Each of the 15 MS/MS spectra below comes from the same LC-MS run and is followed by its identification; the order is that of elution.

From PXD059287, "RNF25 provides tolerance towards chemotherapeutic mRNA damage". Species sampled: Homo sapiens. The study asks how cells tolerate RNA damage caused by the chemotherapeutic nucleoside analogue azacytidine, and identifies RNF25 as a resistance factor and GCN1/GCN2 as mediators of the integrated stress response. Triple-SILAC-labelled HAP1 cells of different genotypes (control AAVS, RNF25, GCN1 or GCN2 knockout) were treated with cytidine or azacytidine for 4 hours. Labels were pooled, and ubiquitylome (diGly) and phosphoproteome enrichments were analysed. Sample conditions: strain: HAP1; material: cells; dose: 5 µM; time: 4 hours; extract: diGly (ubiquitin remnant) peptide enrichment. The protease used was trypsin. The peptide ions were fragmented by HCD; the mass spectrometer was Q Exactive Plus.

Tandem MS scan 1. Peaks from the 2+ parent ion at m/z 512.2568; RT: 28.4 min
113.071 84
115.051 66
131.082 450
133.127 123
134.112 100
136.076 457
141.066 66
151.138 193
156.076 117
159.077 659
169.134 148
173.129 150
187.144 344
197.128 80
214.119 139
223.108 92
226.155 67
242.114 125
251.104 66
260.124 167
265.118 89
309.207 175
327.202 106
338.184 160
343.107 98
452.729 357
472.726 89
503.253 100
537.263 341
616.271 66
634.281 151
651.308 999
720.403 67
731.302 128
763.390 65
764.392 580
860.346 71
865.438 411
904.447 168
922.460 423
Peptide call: TGTINC[+125.0477]GTK[+4.0251] [fairly confident, 90%]
Source protein: E3 SUMO-protein ligase ZNF451 (ZNF451, Q9Y4E5)
Protein positions: 145-153
Measured neutral mass: 1022.499 Da
Ion assignments:
151.138  y1
309.207  y3
537.263  y4
651.308  y5
764.392  y6
865.438  y7
922.460  y8
159.077  b2
260.124  b3
133.127  y1-H2O
134.112  y1-NH3
634.281  y5-NH3
904.447  y8-H2O
452.729  y8-H2O^2+
141.066  b2-H2O
242.114  b3-H2O
131.082  a2
503.253  precursor-H2O^2+
343.107  int NC[+125.0477]

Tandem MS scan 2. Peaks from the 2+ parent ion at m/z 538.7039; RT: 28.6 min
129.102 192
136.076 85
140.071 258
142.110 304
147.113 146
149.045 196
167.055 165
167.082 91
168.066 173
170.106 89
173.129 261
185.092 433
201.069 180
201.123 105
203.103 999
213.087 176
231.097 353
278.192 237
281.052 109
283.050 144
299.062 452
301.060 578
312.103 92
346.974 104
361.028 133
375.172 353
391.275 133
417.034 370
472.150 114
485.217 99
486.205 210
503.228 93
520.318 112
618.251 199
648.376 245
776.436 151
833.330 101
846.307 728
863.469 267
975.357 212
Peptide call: TEC[+125.0477]N[+0.9840]QC[+125.0477]K [fairly confident, 90%]
Source protein: RNA-binding protein EWS (EWSR1, Q01844)
Protein positions: 538-544
Measured neutral mass: 1075.393 Da
Ion assignments:
147.113  y1
375.172  y2
503.228  y3
618.251  y4
846.307  y5
975.357  y6
231.097  b2
129.102  y1-H2O
485.217  y3-H2O
486.205  y3-NH3
213.087  b2-H2O
203.103  a2
472.150  int C[+125.0477]N[+0.9840]Q

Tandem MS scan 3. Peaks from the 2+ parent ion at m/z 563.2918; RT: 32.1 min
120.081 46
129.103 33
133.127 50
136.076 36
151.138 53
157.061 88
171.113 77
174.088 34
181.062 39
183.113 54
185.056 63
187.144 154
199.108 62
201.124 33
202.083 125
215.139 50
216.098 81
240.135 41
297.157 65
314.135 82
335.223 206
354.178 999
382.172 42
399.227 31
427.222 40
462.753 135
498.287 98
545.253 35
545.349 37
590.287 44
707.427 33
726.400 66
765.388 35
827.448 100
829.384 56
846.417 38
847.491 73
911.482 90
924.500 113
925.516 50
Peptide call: SNPTDIYPSK(+4.03) [confident, 99%]
Error: +3.4 ppm
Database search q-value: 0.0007
Source protein: Tuberin (TSC2, P49815)
Protein positions: 1730-1739
Measured neutral mass: 1124.569 Da
Order not fixed by the main ion series: S1-N2, D5-I6, P8-S9
Ion assignments:
151.138  y1
335.223  y3
498.287  y4
726.400  y6
827.448  y7
924.500  y8
462.753  y8^2+
202.083  b2
133.127  y1-H2O
185.056  b2-NH3
382.172  b4-H2O
174.088  a2
314.135  int PTD
427.222  int PTDI
590.287  int PTDIY
136.076  immonium Y

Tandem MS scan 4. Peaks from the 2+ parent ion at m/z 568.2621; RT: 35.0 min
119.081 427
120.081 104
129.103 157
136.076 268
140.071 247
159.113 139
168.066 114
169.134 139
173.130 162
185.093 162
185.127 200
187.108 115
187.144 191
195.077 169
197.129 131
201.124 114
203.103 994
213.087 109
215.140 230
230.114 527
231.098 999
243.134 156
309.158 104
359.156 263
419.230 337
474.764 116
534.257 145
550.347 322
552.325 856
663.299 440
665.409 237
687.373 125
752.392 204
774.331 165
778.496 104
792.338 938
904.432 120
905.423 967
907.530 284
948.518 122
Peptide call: TEIEEDSFR(+10.01) [confident, 99%]
Error: +2.5 ppm
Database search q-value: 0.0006
Source protein: Tumor necrosis factor receptor superfamily member 11A (TNFRSF11A, Q9Y6Q6)
Protein positions: 333-341
Measured neutral mass: 1134.510 Da
Order not fixed by the main ion series: T1-E2, S7-F8
Ion assignments:
185.127  y1
419.230  y3
534.257  y4
663.299  y5
792.338  y6
905.423  y7
231.098  b2
774.331  y6-H2O
213.087  b2-H2O
203.103  a2
215.140  int EI-CO
243.134  int EI
120.081  immonium F

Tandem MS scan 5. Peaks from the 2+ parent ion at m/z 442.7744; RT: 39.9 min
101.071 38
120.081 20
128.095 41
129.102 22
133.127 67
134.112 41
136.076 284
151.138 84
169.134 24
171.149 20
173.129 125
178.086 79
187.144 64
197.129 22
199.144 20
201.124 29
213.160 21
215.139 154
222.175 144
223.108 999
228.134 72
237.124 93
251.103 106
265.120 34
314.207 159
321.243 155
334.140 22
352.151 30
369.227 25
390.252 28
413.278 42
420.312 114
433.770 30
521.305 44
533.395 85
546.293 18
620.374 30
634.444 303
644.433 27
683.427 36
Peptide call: SYTLVVAK(+4.03) [confident, 99%]
Error: +2.9 ppm
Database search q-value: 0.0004
Source protein: Band 4.1-like protein 2 (EPB41L2, O43491)
Protein positions: 87-94
Measured neutral mass: 883.534 Da
Order not fixed by the main ion series: S1-Y2
Ion assignments:
151.138  y1
222.175  y2
321.243  y3
420.312  y4
533.395  y5
634.444  y6
251.103  b2
352.151  b3
133.127  y1-H2O
134.112  y1-NH3
390.252  y7-H2O^2+
334.140  b3-H2O
546.293  b5-H2O
223.108  a2
433.770  precursor-H2O^2+
171.149  int VV-CO
187.144  int TL-CO
197.129  int TL-H2O
199.144  int VV
213.160  int LV
215.139  int TL
237.124  int YT-CO
265.120  int YT
314.207  int TLV
413.278  int TLVV
136.076  immonium Y

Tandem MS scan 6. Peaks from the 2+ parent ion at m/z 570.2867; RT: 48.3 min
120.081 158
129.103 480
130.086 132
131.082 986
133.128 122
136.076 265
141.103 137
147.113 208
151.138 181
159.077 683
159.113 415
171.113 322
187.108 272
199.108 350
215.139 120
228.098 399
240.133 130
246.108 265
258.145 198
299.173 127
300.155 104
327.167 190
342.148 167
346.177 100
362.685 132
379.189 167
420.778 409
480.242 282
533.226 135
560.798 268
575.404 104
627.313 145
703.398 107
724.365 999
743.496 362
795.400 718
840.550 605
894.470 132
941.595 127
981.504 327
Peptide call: SASVAPFTC[+125.0477]K[+4.0251] [fairly confident, 90%]
Source protein: Nuclear pore complex protein Nup153 (NUP153, P49790)
Protein positions: 1057-1066
Measured neutral mass: 1138.559 Da
Ion assignments:
151.138  y1
480.242  y3
627.313  y4
724.365  y5
362.685  y5^2+
795.400  y6
894.470  y7
981.504  y8
159.077  b2
246.108  b3
133.128  y1-H2O
228.098  b3-H2O
327.167  b4-H2O
131.082  a2
159.113  int SV-CO
171.113  int VA
187.108  int SV
240.133  int ASV-H2O
258.145  int ASV
346.177  int PFT
120.081  immonium F

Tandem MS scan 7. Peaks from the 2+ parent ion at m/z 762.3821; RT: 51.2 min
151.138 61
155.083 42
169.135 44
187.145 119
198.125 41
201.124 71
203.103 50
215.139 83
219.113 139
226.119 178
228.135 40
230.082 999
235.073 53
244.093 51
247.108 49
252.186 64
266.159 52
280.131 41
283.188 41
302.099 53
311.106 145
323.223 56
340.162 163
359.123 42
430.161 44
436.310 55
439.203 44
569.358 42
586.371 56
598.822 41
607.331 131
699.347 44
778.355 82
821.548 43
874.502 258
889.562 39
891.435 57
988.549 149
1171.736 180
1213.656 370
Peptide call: YM[+15.9949]PQNPC[+125.0477]IIATK[+4.0251] [fairly confident, 90%]
Source protein: Histone-binding protein RBBP4 (RBBP4, Q09028)
Protein positions: 132-143
Measured neutral mass: 1522.750 Da
Ion assignments:
151.138  y1
252.186  y2
323.223  y3
436.310  y4
874.502  y7
988.549  y8
1213.656  y10
607.331  y10^2+
311.106  b2
598.822  y10-NH3^2+
247.108  b2-CH4SO
340.162  int PQN
439.203  int PC[+125.0477]I
778.355  int PQNPC[+125.0477]I

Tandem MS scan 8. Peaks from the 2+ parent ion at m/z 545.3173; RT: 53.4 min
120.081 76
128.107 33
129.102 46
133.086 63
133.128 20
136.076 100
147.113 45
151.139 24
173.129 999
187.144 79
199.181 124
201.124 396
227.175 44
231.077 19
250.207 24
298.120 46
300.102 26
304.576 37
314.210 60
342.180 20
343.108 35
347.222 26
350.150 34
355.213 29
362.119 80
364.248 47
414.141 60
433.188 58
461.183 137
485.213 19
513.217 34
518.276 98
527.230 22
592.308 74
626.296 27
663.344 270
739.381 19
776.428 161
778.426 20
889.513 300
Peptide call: TVLIAC[+125.0477]NVK[+4.0251] [fairly confident, 90%]
Source protein: DNA replication licensing factor MCM3 (MCM3, P25205)
Protein positions: 258-266
Measured neutral mass: 1088.620 Da
Ion assignments:
151.139  y1
250.207  y2
364.248  y3
592.308  y4
663.344  y5
776.428  y6
889.513  y7
201.124  b2
314.210  b3
133.128  y1-H2O
347.222  y3-NH3
173.129  a2
199.181  int LI-CO
227.175  int LI
300.102  int AC[+125.0477]
343.108  int C[+125.0477]N
513.217  int AC[+125.0477]NV
527.230  int IAC[+125.0477]N

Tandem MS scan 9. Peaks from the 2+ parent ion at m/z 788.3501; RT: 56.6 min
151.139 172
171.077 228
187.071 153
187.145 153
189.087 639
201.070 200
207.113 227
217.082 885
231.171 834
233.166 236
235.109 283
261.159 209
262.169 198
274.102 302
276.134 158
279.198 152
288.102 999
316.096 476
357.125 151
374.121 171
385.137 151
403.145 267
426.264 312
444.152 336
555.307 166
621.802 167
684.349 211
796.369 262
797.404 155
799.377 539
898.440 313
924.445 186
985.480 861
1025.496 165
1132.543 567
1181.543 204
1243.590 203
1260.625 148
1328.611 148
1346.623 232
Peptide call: SC[+125.0477]QFSVDEEFQK[+4.0251] [fairly confident, 90%]
Source protein: Transcription initiation factor IIE subunit beta (GTF2E2, P29084)
Protein positions: 207-218
Measured neutral mass: 1574.686 Da
Ion assignments:
151.139  y1
279.198  y2
426.264  y3
555.307  y4
684.349  y5
799.377  y6
898.440  y7
985.480  y8
1132.543  y9
1260.625  y10
316.096  b2
444.152  b3
262.169  y2-NH3
1243.590  y10-NH3
621.802  y10-H2O^2+
288.102  a2
207.113  int FS-CO
235.109  int FS
276.134  int QF
357.125  int C[+125.0477]Q
374.121  int DEE

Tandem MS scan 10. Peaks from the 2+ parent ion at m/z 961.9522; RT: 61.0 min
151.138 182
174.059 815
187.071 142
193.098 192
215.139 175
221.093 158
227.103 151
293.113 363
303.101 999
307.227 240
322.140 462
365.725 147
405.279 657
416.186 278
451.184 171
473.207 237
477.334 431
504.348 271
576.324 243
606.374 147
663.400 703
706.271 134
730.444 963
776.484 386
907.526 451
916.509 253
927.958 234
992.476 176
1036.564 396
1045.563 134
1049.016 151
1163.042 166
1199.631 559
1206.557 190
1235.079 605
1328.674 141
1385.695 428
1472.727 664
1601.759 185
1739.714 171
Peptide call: TGYESGEYEMLGEGLGVK(+4.03) [confident, 99%]
Error: -1.0 ppm
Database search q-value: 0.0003
Source protein: Dynactin subunit 2 (DCTN2, Q13561)
Protein positions: 79-96
Measured neutral mass: 1921.890 Da
Order not fixed by the main ion series: T1-Y3, G14-L15, G16-V17
Ion assignments:
151.138  y1
307.227  y3
477.334  y5
606.374  y6
663.400  y7
776.484  y8
907.526  y9
1036.564  y10
1199.631  y11
1328.674  y12
1385.695  y13
1472.727  y14
1601.759  y15
322.140  b3
451.184  b4
706.271  b7-H2O
187.071  int GE
193.098  int GY-CO
221.093  int GY
293.113  int YE

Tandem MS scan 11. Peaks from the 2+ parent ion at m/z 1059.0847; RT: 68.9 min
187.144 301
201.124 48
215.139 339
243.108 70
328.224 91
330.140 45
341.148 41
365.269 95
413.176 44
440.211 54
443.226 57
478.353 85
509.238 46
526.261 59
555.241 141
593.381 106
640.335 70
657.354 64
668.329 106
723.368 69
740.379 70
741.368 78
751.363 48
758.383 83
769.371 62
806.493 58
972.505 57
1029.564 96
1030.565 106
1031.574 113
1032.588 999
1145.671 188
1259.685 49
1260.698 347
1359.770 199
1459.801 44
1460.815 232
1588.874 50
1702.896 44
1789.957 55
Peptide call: TILSNQTVDIPENVDITLK(+4.03) [confident, 99%]
Error: -0.8 ppm
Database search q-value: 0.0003
Source protein: Large ribosomal subunit protein uL6 (RPL9, P32969)
Protein positions: 3-21
Measured neutral mass: 2116.155 Da
Order not fixed by the main ion series: T1-I2, S4-N5, P11-E12, N13-V14, T17-K19
Ion assignments:
365.269  y3
478.353  y4
593.381  y5
806.493  y7
1032.588  y9
1145.671  y10
1260.698  y11
1359.770  y12
1460.815  y13
1588.874  y14
1789.957  y16
215.139  b2
328.224  b3
657.354  b6
972.505  b9
640.335  b6-NH3
187.144  a2
201.124  int LS
243.108  int NQ
330.140  int SNQ
341.148  int PEN
440.211  int PENV
443.226  int LSNQ
555.241  int PENVD
668.329  int PENVDI

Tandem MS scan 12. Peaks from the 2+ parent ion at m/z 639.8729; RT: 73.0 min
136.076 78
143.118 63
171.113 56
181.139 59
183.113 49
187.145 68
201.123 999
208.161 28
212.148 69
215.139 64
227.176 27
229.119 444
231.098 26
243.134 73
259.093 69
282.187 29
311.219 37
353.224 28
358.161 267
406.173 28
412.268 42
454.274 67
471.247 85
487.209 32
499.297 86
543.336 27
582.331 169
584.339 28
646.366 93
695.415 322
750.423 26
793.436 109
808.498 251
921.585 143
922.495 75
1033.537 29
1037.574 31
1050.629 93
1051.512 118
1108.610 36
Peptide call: DLELLIQTATR(+6.02) [confident, 99%]
Error: +2.0 ppm
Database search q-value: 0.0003
Source protein: Nucleobindin-1 (NUCB1, Q02818)
Protein positions: 153-163
Measured neutral mass: 1277.731 Da
Order not fixed by the main ion series: D1-L2
Ion assignments:
181.139  y1
282.187  y2
353.224  y3
454.274  y4
582.331  y5
695.415  y6
808.498  y7
921.585  y8
1050.629  y9
229.119  b2
358.161  b3
471.247  b4
201.123  a2
215.139  int LE-CO
227.176  int LL
243.134  int LE

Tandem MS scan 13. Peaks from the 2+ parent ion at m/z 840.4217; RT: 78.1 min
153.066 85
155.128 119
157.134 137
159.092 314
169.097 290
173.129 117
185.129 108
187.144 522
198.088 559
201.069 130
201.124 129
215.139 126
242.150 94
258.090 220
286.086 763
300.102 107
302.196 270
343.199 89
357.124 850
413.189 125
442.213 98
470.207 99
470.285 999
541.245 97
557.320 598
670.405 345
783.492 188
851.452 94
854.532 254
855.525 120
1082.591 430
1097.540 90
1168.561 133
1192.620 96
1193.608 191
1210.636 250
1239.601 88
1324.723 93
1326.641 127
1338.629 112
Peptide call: GC[+125.0477]ALQC[+125.0477]AILSPAFK[+8.0142] [fairly confident, 90%]
Measured neutral mass: 1678.829 Da
Ion assignments:
155.128  y1
302.196  y2
470.285  y4
557.320  y5
670.405  y6
783.492  y7
854.532  y8
1082.591  y9
1210.636  y10
286.086  b2
357.124  b3
470.207  b4
1192.620  y10-H2O
1193.608  y10-NH3
258.090  a2
442.213  a4
157.134  int AL-CO
169.097  int PA
173.129  int LS-CO
185.129  int AL
201.124  int LS
242.150  int LQ
300.102  int C[+125.0477]A
413.189  int C[+125.0477]AL
541.245  int C[+125.0477]ALQ

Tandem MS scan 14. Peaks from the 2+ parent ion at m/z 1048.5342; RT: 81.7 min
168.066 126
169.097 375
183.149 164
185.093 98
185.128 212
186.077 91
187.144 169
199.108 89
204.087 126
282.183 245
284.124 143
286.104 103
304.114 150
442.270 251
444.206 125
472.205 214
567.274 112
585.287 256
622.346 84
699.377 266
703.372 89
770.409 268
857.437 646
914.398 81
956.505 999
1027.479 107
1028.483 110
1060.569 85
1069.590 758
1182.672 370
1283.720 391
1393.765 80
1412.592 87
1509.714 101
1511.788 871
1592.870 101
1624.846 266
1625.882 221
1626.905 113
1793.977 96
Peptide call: TSDPALC[+125.0477]TLIVSAAADSAVR[+10.0083] [fairly confident, 90%]
Source protein: Elongator complex protein 2 (ELP2, Q6IA86)
Protein positions: 121-140
Measured neutral mass: 2095.054 Da
Ion assignments:
185.128  y1
442.270  y4
699.377  y7
770.409  y8
857.437  y9
956.505  y10
1069.590  y11
1182.672  y12
1283.720  y13
1511.788  y14
1624.846  y15
304.114  b3
472.205  b5
585.287  b6
914.398  b8
1027.479  b9
286.104  b3-H2O
567.274  b6-H2O
169.097  int PA
282.183  int PAL
284.124  int DPA
1028.483  b9 iso1

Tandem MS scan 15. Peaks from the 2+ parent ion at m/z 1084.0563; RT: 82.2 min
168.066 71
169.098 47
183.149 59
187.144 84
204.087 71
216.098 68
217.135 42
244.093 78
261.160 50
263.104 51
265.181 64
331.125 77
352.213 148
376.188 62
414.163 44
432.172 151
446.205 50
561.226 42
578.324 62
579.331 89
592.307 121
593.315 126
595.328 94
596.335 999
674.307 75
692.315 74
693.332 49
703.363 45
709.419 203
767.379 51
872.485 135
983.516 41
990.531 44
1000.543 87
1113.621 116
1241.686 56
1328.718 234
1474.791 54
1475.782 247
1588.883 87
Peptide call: TSQDFLFSQLQYLPFSNK(+4.03) [confident, 99%]
Error: +2.1 ppm
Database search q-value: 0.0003
Source protein: Nuclear pore complex protein Nup205 (NUP205, Q92621)
Protein positions: 1086-1103
Measured neutral mass: 2166.098 Da
Order not fixed by the main ion series: T1-D4, P14-F15, N17-K18
Ion assignments:
265.181  y2
352.213  y3
596.335  y5
709.419  y6
872.485  y7
1000.543  y8
1113.621  y9
1241.686  y10
1328.718  y11
1475.782  y12
1588.883  y13
432.172  b4
578.324  y5-H2O
983.516  y8-NH3
414.163  b4-H2O
561.226  b5-H2O
216.098  int SQ
244.093  int QD
261.160  int FL
263.104  int DF
331.125  int SQD
376.188  int DFL
446.205  int PFSN